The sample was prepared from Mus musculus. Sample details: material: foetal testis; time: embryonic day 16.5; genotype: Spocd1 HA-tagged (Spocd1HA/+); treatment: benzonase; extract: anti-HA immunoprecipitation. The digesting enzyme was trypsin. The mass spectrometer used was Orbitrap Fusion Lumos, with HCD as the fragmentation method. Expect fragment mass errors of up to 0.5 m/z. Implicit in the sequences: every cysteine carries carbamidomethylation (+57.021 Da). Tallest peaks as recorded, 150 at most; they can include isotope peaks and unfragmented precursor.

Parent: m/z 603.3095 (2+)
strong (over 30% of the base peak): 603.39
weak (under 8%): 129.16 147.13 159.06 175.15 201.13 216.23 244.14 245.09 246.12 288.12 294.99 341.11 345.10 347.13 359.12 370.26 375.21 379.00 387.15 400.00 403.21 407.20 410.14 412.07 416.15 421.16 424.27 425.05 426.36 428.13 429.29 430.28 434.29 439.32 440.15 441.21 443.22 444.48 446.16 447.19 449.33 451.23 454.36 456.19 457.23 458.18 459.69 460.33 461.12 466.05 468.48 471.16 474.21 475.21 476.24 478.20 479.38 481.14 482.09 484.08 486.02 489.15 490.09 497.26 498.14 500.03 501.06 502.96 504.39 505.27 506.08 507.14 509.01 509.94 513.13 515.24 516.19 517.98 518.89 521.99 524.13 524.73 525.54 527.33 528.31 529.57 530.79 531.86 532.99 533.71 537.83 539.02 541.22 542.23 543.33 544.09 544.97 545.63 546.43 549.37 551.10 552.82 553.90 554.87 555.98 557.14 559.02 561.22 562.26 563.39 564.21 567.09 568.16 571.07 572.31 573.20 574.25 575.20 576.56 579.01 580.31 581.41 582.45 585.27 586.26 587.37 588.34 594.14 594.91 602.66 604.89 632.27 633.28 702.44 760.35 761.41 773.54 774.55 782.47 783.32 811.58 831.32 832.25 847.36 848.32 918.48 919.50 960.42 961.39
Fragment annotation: 594.14 is precursor-H2O^2, 246.12 is y2, 632.27 is y5, 459.69 is y8^2, 847.36 is y7, 504.39 is y4, 552.82 is y10^2, 175.15 is y1, 760.35 is y6, 918.48 is y8, 288.12 is b3, 960.42 is b9, 848.32 is y7 isotope, 359.12 is b4, 159.06 is b2, 633.28 is y5 isotope, 446.16 is b5, 375.21 is y3, 831.32 is b8, 428.13 is b5-H2O, 961.39 is b9 isotope, 702.44 is b7, 341.11 is b4-H2O, 761.41 is y6 isotope, 919.50 is y8 isotope, 832.25 is b8 isotope
Interpretation: TGEASKKEEAR - near certain
Backbone bonds with an ion: 10 of 10
Protein match: Serrate RNA effector molecule homolog (Srrt, Q99MR6)
Protein's organism: Mus musculus
Order not shown by the fragments: none